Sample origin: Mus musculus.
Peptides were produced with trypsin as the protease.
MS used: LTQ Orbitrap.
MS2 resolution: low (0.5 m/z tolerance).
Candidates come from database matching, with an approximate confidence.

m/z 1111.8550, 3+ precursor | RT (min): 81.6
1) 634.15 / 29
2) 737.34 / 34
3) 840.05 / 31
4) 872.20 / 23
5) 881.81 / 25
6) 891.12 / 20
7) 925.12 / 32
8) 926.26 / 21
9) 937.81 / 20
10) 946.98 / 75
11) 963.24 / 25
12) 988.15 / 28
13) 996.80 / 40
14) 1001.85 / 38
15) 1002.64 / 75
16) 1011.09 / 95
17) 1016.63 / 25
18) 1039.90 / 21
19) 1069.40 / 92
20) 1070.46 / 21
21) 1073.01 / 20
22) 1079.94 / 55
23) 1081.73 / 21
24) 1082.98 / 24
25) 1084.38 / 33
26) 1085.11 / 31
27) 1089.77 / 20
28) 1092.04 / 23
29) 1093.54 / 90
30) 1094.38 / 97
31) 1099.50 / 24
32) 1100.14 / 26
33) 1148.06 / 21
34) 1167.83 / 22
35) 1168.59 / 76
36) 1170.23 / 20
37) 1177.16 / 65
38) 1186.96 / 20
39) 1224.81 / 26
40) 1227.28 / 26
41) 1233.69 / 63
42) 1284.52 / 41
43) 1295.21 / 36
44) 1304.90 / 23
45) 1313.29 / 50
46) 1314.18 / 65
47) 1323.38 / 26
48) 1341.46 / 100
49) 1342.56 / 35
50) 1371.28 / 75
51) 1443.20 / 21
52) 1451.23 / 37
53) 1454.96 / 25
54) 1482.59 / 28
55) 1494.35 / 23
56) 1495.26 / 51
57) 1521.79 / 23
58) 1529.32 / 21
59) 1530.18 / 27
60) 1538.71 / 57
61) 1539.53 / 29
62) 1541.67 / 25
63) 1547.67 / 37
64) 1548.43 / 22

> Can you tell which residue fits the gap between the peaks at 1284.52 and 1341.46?
Gap of 56.94 observed, consistent with residue mass 57.02 for glycine (G).

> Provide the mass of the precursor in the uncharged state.
3332.543 Da, where the mass equals 3 times (m/z − 1.00728).

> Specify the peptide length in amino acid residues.
32 residues long.

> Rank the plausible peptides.
ESESC(+57.02)DC(+57.02)LQGFQLTHSLGGGTGSGMGTLLISK(+6.02)
ID confidence: high, 99%
Other candidates: none

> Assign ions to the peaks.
{"y15+": 1341.46, "y21++": 1011.09, "y11+": 1069.40, "y20++": 946.98, "y27++": 1371.28, "y24++": 1177.16, "y25++ or b24++": 1233.69, "b30-H2O++": 1538.71, "b11+": 1313.29, "y14+": 1284.52, "b17++": 996.80, "y28++": 1451.23, "b30++": 1547.67, "y15+ isotope": 1342.56, "y7+": 737.34, "y22++": 1084.38, "y18++": 840.05, "b8-H2O+": 963.24, "y17+": 1541.67, "y30+++": 1039.90, "y11+ isotope": 1070.46, "y20-H2O++": 937.81}